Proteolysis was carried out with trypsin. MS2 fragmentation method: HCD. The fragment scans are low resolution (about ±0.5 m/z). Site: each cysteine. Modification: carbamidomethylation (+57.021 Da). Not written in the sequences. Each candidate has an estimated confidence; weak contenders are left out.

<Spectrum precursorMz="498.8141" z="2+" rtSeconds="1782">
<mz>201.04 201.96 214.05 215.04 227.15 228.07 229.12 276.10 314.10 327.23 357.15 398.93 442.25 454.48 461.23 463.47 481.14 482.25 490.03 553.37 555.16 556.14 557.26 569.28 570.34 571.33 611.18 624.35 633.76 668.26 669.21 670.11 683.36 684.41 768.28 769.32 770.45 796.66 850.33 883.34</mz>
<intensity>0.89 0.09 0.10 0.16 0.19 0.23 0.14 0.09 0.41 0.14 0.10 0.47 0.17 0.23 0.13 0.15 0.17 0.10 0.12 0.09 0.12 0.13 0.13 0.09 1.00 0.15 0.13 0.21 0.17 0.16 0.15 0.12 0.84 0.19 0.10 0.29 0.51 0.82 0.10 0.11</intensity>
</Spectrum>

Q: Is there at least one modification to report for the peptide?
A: No.

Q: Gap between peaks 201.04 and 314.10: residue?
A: Here the gap is 113.06, a match for leucine or isoleucine (L/I) with its residue mass of 113.08.

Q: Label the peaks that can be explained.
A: b2 (201.04) | b3 (314.10) | y3 (357.15) | y7++ (398.93) | y8++ (463.47) | precursor-H2O++ (490.03) | y5 (570.34) | y5 isotope (571.33) | y6 (683.36) | y6 isotope (684.41) | y7 (796.66) | b8 (850.33)

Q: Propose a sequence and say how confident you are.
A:
- AELLGRPLK (confident, 99%)

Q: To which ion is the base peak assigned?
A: m/z 570.34 is y5: the last 5 residues (GRPLK), charge 1+.

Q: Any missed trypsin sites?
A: None.